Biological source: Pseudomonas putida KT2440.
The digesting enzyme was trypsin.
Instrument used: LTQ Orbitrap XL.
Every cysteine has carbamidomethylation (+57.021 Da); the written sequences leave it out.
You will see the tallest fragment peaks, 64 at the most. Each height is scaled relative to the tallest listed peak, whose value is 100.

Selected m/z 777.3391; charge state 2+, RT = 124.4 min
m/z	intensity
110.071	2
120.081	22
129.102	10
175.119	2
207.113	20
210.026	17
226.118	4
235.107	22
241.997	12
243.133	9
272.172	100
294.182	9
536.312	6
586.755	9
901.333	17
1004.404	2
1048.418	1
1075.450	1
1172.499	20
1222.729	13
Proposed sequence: SFFPAGEAECADPR
Confidence: very likely
Precursor error: +1.3 ppm | Explained intensity: 68% | Backbone bonds with an ion: 6 of 13 | Species: Pseudomonas putida | Observed mass: 1552.664 Da
Assigned peaks: imm F 120.081; y1 175.119; a2 207.113; int(PAG) 226.118; b2 235.107; y2 272.172; y11^2+ 586.755; y9 1004.404; y10 1075.450; y11 1172.499